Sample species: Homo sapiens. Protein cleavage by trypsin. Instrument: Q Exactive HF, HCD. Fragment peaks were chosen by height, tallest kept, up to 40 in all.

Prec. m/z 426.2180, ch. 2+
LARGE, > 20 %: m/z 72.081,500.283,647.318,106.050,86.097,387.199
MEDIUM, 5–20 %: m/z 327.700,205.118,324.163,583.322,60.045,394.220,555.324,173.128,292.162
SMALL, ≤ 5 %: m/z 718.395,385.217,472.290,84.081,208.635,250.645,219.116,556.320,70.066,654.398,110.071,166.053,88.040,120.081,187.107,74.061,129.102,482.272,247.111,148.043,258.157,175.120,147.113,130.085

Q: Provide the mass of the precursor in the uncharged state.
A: Mass (neutral) 850.421 Da, computed as (m/z − 1.00728) × 2.

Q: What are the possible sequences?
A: RTELM[Oxidation]VS
ID confidence: 98%

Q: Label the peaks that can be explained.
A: y1 +S 106.050 | y2 +V 205.118 | b2 +RT 258.157 | b3 +E 387.199 | b4 +L 500.283 | b4^2 250.645 | b5 +M[Oxidation] 647.318 | b5^2 324.163 | y1-18 88.040 | y2-18 187.107 | b4-18 482.272 | b5-64 583.322 | a4 472.290 | precursor-64^2 394.220 | M[Oxidation]V-28 internal 219.116 | M[Oxidation]V internal 247.111 | immonium S 60.045 | immonium V 72.081 | immonium T 74.061 | immonium L/I 86.097

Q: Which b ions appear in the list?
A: b2, b3, b4 and b5.

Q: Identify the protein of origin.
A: Serine/threonine-protein kinase MARK2 (MARK2, Q7KZI7), residues 328 to 334.

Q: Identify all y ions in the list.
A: y1 and y2.

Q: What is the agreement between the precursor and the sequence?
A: The calculated value is m/z 426.2182, and the resulting error is -0.5 ppm.